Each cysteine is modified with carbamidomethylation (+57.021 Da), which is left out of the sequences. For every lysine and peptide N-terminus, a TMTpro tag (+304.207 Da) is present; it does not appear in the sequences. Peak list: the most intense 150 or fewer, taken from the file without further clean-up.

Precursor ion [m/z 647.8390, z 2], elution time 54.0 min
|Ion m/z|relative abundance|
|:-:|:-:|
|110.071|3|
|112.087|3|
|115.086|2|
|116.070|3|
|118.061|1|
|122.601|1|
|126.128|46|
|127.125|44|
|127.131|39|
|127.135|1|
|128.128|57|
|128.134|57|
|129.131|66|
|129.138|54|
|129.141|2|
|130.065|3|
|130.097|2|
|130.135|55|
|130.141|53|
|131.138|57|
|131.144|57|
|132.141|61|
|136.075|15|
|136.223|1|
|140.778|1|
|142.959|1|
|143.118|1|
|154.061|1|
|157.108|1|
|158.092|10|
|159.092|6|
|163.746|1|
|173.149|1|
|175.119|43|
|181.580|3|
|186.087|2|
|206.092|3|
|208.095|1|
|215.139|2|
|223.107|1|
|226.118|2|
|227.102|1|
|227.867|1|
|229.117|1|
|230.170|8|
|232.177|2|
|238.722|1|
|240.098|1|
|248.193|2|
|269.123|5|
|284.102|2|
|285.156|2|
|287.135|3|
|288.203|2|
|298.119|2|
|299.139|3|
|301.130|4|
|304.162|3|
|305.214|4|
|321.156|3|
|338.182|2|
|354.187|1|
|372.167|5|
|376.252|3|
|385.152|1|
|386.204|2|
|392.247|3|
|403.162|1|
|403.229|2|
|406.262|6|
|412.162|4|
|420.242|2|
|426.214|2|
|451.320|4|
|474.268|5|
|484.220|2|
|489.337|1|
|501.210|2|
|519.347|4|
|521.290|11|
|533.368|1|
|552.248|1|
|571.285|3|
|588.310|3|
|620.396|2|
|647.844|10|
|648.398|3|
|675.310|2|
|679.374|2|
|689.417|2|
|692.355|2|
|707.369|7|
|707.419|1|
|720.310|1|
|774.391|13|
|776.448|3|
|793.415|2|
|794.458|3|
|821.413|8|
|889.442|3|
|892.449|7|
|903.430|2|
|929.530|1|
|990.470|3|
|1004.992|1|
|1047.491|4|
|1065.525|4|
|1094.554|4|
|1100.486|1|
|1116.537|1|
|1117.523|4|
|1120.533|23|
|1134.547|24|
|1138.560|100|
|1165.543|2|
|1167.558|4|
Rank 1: SEWNAVER
How sure: 99%
Runners-up: none
Mods: only the fixed ones
Formula: C50[13C]7H88N14[15N]2O18
Calculated mass: 1293.6638 Da
Bonds covered: 7 of 7
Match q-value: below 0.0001
Peak assignments: 112.087 = Imm-R-NH3 | 126.128 = reporter | 127.125 = reporter | 127.131 = reporter | 127.135 = reporter | 128.128 = reporter | 128.134 = reporter | 129.131 = reporter | 129.138 = reporter | 129.141 = reporter | 130.135 = reporter | 130.141 = reporter | 131.138 = reporter | 131.144 = reporter | 132.141 = reporter | 157.108 = y1-H2O | 158.092 = y1-NH3 | 159.092 = Imm-W | 175.119 = y1 | 285.156 = int. NAV | 287.135 = y2-NH3 | 304.162 = y2 | 305.214 = tag ion | 372.167 = int. WNA | 386.204 = y3-NH3 | 392.247 = b1 | 403.229 = y3 | 474.268 = y4 | 501.210 = int. EWNA | 521.290 = b2 | 571.285 = y5-NH3 | 588.310 = y5 | 647.844 = parent++ | 679.374 = a3 | 707.369 = b3 | 774.391 = y6 | 793.415 = a4 | 821.413 = b4 | 892.449 = b5 | 903.430 = y7
Likely co-fragmented peptide: TITSSYYR [z=2] - 338.182 = y2 | 519.347 = b2 | 620.396 = b3 | 675.310 = y5 | 794.458 = b5 | 889.442 = y7

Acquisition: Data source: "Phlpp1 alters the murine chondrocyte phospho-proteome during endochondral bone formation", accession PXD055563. Derived from Mus musculus. Sample conditions: material: chondrocytes; extract: total protein (unenriched); fraction: 06. For digestion, trypsin was used. Spectrometer: Orbitrap Fusion Lumos.